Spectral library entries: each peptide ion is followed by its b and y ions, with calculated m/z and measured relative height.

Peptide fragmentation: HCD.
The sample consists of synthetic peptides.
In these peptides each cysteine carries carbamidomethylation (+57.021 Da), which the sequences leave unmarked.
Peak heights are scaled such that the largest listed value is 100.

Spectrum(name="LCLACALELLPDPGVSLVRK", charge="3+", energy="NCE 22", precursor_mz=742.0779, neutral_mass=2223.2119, mz=[274.122, 387.206, 428.274, 458.243, 534.314, 590.856, 647.398, 689.311, 711.919, 768.461, 802.395, 803.980, 855.541, 883.995, 919.514, 931.438, 976.056, 1044.522, 1056.071, 1067.621, 1157.606], relInt=[56, 19, 37, 11, 37, 11, 11, 7, 11, 15, 4, 15, 22, 33, 56, 15, 100, 19, 11, 37, 11], annotation=["b2", "b3", "y8++", "b4", "y10++", "y11++", "y12++", "b6", "y13++", "y14++", "b7", "y15++", "y8", "y16++", "y17++", "b8", "y18++", "b9", "y19++", "y10", "b10"])

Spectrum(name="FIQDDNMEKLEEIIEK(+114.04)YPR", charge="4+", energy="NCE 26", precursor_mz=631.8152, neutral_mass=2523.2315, mz=[175.119, 261.160, 272.172, 339.190, 389.218, 403.711, 435.235, 460.253, 504.245, 516.795, 581.317, 597.982, 617.792, 635.996, 645.838, 677.373, 682.314, 697.342, 702.380, 712.681, 746.835, 755.367, 766.428, 793.062, 803.377, 806.416, 830.949, 859.919, 864.356, 896.469, 919.500, 953.491, 993.398, 1011.004, 1032.584, 1045.509, 1068.518, 1161.626, 1290.669, 1492.662], relInt=[3, 31, 18, 4, 6, 11, 22, 19, 1, 4, 2, 1, 3, 1, 2, 27, 6, 2, 3, 15, 24, 100, 4, 12, 10, 48, 4, 2, 1, 3, 24, 2, 2, 4, 4, 1, 5, 3, 1, 3], annotation=["y1", "b2", "y2", "y4++", "b3", "y5++", "y3", "y6++", "b4", "y7++", "y8++", "y13+++", "b10++", "y14+++", "y9++", "y4", "b11++", "b16+++", "y10++", "y16+++", "b12++", "y17+++", "y11++", "y18+++", "b13++", "y5", "y12++", "b14++", "b7", "y13++", "y6", "y14++", "b8", "y15++", "y7", "b16++", "y16++", "y8", "y9", "b12"])

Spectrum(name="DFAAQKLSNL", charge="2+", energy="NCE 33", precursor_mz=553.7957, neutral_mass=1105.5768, mz=[132.102, 246.145, 263.103, 333.177, 334.140, 405.177, 446.261, 533.235, 574.356, 661.330, 702.414, 773.452, 844.489, 861.446, 975.489], relInt=[12, 11, 100, 4, 49, 13, 2, 5, 27, 3, 20, 34, 36, 9, 3], annotation=["y1", "y2", "b2", "y3", "b3", "b4", "y4", "b5", "y5", "b6", "y6", "y7", "y8", "b8", "b9"])

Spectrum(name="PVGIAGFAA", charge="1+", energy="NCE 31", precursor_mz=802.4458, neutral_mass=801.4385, mz=[197.128, 254.150, 367.234, 436.219, 438.271, 495.293, 642.361, 713.398], relInt=[39, 100, 66, 12, 61, 17, 30, 23], annotation=["b2", "b3", "b4", "y5", "b5", "b6", "b7", "b8"])